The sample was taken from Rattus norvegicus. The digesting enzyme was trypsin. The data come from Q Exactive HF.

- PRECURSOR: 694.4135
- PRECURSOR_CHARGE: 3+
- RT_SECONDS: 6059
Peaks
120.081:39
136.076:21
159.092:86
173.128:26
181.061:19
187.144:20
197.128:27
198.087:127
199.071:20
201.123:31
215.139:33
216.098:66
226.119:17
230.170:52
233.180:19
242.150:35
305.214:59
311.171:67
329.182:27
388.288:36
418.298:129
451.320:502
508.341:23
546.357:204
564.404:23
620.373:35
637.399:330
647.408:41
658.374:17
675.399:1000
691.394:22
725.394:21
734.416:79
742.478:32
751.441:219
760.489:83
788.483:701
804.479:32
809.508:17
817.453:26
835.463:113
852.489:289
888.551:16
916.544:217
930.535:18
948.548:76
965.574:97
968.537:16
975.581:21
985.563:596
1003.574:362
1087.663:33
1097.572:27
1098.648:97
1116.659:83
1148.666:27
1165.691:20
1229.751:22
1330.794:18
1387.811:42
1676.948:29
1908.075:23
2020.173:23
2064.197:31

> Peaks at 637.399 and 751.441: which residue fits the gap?
The spacing of 114.042 matches asparagine (N), whose residue mass is 114.043.

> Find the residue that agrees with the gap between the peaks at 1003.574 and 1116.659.
They sit 113.085 apart, and that matches leucine or isoleucine (L/I) (residue mass 113.084).

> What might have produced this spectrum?
[+304.2071]-LQEIQSLLTNWK[+304.2071]
Match confidence: almost certain, 99%
Other candidates: -

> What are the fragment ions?
y1 = 451.32; y2 = 637.40; y3 = 751.44; y4 = 852.49; y5 = 965.57; y7 = 1165.69; b1 = 418.30; b2 = 546.36; b3 = 675.40; b4 = 788.48; b5 = 916.54; b6 = 1003.57; b7 = 1116.66; b8 = 1229.75; b9 = 1330.79; y2-NH3 = 620.37; y3-NH3 = 734.42; y4-NH3 = 835.46; y5-NH3 = 948.55; y7-NH3 = 1148.67; b3-NH3 = 658.37; b6-H2O = 985.56; b7-H2O = 1098.65; a3 = 647.41; a4 = 760.49; a5 = 888.55; a6 = 975.58; int SL-CO = 173.13; int LT-CO = 187.14; int LT-H2O = 197.13; int QS-H2O = 198.09; int SL = 201.12; int LT = 215.14; int QS = 216.10; int IQ = 242.15; int IQS-H2O = 311.17; int IQS = 329.18; immonium W = 159.09; cleaved tag = 305.21